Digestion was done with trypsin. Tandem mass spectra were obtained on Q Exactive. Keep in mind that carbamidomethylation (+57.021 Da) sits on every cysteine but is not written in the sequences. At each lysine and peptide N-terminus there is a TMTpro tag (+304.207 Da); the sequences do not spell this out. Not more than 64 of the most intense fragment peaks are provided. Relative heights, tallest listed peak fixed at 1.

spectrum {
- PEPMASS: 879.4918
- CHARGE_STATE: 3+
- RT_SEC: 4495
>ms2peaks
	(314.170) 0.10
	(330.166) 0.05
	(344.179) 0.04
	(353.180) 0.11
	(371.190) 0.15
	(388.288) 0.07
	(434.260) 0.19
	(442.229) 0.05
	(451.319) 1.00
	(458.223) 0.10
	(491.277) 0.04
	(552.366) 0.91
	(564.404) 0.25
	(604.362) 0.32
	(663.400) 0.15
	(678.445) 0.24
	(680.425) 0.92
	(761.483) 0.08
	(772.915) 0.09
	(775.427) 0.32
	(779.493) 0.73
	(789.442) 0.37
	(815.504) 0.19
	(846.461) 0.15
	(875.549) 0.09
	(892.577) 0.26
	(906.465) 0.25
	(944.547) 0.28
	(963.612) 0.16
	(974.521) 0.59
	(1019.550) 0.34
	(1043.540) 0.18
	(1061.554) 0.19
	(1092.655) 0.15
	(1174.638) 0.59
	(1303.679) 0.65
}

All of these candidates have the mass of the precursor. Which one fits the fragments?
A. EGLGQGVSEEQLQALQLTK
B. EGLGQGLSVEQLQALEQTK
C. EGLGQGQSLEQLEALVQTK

Selected: C, EGLGQGQSLEQLEALVQTK.

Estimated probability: 0.90
Interpreted peaks:
- y1, 451.319
- y2, 552.366
- y3, 680.425
- y4, 779.493
- y5, 892.577
- y6, 963.612
- y7, 1092.655
- b1, 434.260
- b2, 491.277
- b3, 604.362
- b5, 789.442
- b6, 846.461
- b7, 974.521
- b8, 1061.554
- b9, 1174.638
- b10, 1303.679
- y3-NH3, 663.400
- y4-H2O, 761.483
- y5-NH3, 875.549
- b8-H2O, 1043.540
- LEA internal, 314.170
- SLE internal, 330.166
- LEQ-H2O internal, 353.180
- LEQ internal, 371.190
- QLEA internal, 442.229
- QSLE internal, 458.223